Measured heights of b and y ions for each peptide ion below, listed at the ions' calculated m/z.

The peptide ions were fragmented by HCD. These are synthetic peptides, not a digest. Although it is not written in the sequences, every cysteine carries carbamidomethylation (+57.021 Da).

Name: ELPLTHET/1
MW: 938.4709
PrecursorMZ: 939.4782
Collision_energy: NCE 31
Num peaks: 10
243.134 120 b2
340.187 100 b3
386.167 979 y3
487.215 529 y4
554.318 80 b5
600.299 70 y5
691.377 140 b6
697.352 999 y6
810.436 80 y7
820.420 240 b7

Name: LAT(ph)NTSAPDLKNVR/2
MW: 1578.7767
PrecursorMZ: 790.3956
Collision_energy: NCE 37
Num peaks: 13
175.119 200 y1
185.128 90 b2
388.230 80 y3
421.248 110 y7++
516.325 90 y4
550.807 30 y10++
629.409 450 y5
744.436 50 y6
841.489 999 y7
912.526 330 y8
999.558 529 y9
1100.606 210 y10
1214.649 110 y11

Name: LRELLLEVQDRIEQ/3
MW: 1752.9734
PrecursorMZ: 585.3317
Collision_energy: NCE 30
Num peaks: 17
147.076 480 y1
369.747 60 b6++
394.698 90 y6++
444.233 110 y7++
512.319 190 b4
545.304 170 y4
625.403 809 b5
660.331 629 y5
683.396 450 b11++
738.487 509 b6
739.938 160 b12++
788.390 949 y6
804.459 929 b13++
867.530 999 b7
887.458 350 y7
966.598 140 b8
1016.501 200 y8

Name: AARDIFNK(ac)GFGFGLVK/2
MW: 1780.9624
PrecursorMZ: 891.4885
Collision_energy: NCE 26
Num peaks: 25
147.113 639 y1
246.181 689 y2
299.183 90 b3
414.210 140 b4
416.287 340 y4
527.294 180 b5
610.315 310 b11++
620.377 490 y6
674.362 190 b6
683.849 160 b12++
712.359 999 b13++
768.902 709 b14++
788.405 180 b7
818.436 350 b15++
824.466 190 y8
958.510 430 b8
1015.532 340 b9
1108.615 90 y10
1162.600 519 b10
1219.622 300 b11
1255.683 130 y11
1366.690 360 b12
1423.712 639 b13
1536.796 879 b14
1635.864 669 b15

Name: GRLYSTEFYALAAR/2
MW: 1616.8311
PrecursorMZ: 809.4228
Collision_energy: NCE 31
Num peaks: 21
214.130 885 b2
246.156 143 y2
317.193 200 y3
327.214 171 b3
477.738 100 b8++
490.277 114 b4
501.314 271 y5
559.269 300 b9++
664.378 400 y6
678.357 100 b6
807.400 899 b7
811.446 928 y7
940.489 328 y8
954.468 571 b8
1041.536 542 y9
1117.531 628 b9
1128.568 999 y10
1291.632 671 y11
1301.652 357 b11
1372.690 157 b12
1404.716 742 y12

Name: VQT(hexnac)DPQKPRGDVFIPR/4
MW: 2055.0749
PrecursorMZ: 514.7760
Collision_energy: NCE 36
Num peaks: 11
175.119 30 y1
228.134 120 b2
272.172 30 y2
470.605 70 y12+++
528.801 80 y9++
592.849 50 y10++
631.393 70 y5
656.878 30 y11++
705.404 999 y12++
762.918 50 y13++
803.441 10 y7

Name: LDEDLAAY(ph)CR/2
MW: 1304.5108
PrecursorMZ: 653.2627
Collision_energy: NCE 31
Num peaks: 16
175.119 70 y1
229.118 310 b2
335.150 60 y2
358.161 90 b3
360.630 20 y5++
417.172 10 y6++
473.188 230 b4
578.179 240 y3
586.272 10 b5
649.216 649 y4
657.309 10 b6
720.253 999 y5
833.338 290 y6
948.365 250 y7
1077.407 90 y8
1192.434 120 y9